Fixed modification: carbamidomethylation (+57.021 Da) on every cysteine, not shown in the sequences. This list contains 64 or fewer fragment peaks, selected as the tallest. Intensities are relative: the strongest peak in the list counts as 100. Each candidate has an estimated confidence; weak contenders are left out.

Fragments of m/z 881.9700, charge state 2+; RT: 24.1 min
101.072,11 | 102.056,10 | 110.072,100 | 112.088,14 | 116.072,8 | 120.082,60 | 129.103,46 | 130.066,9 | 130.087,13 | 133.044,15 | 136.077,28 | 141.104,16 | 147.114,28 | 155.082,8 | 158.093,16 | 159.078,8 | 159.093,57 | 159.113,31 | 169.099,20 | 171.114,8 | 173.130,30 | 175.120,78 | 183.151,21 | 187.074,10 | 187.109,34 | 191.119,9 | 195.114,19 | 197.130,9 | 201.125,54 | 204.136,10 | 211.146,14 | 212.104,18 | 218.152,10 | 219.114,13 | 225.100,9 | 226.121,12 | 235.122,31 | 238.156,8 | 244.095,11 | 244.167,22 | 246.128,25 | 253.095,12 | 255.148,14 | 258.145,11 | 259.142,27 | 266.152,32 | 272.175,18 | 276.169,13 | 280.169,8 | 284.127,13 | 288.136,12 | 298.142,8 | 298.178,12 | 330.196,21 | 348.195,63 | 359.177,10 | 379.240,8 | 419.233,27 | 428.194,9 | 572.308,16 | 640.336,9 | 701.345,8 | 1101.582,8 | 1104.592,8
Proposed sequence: DAPPAPLSVTIEGPAEAK (confidence 90%)
Chemical formula: C78H127N19O27
Bond coverage: 7 of 17
Protein: Filamin (CLF_101494, G7Y5W0)
Protein positions: 1057-1074
Measured neutral mass: 1761.925 Da
Identified fragments: y1+ +K (147.114); y2+ +A (218.152); y6+ (572.308); y7+ +E (701.345); y11+ (1101.582); b2+ +DA (187.074); b3+ +P (284.127); y1-H2O+ (129.103); y1-NH3+ (130.087); y2-NH3+ (201.125); a2+ (159.078); immonium E (102.056)

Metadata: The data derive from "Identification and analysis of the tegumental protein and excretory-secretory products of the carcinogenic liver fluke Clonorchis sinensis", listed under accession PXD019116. Species listed for the study: Rattus norvegicus and Clonorchis sinensis. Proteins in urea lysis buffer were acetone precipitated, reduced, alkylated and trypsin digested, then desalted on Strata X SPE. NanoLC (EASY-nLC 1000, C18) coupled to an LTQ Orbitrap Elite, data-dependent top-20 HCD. Sample details: time: adult stage. The protein sample was treated with trypsin for digestion. What were the spectra measured on? LTQ Orbitrap Elite.